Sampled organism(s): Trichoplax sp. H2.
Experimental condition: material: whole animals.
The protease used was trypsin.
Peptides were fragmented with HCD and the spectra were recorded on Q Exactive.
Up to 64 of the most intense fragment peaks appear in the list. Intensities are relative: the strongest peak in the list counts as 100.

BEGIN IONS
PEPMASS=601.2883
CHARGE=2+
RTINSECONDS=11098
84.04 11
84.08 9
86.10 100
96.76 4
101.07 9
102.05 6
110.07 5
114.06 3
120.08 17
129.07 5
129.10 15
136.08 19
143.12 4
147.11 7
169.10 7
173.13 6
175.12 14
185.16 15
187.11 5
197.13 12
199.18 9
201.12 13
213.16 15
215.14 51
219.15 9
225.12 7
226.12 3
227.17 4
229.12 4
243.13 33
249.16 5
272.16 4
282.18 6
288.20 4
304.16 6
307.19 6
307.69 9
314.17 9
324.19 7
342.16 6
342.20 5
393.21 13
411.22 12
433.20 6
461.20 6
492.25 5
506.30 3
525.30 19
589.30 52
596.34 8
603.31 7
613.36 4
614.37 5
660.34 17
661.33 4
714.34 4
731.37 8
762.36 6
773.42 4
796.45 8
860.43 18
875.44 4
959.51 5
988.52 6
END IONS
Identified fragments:
m/z 84.04: immonium E-H2O
m/z 86.10: immonium L/I
m/z 101.07: immonium Q
m/z 102.05: immonium E
m/z 114.06: b1
m/z 175.12: y1
m/z 304.16: y2
m/z 314.17: a3
m/z 342.16: b3
m/z 433.20: y3
m/z 603.31: y5
m/z 714.34: y6-NH3
m/z 731.37: y6
First choice: [Acetyl]-ADIEQGIEER
Confidence: 0.99
Molecular formula: C49H80N14O21
Explained intensity: 27%
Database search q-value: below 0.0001
Looks chimeric with: EIVSLAPPTM[Oxidation]K/2 at m/z 601.33, with y1 147.11, b2 243.13, b3 342.20, y4 492.25, y5 589.30, y6 660.34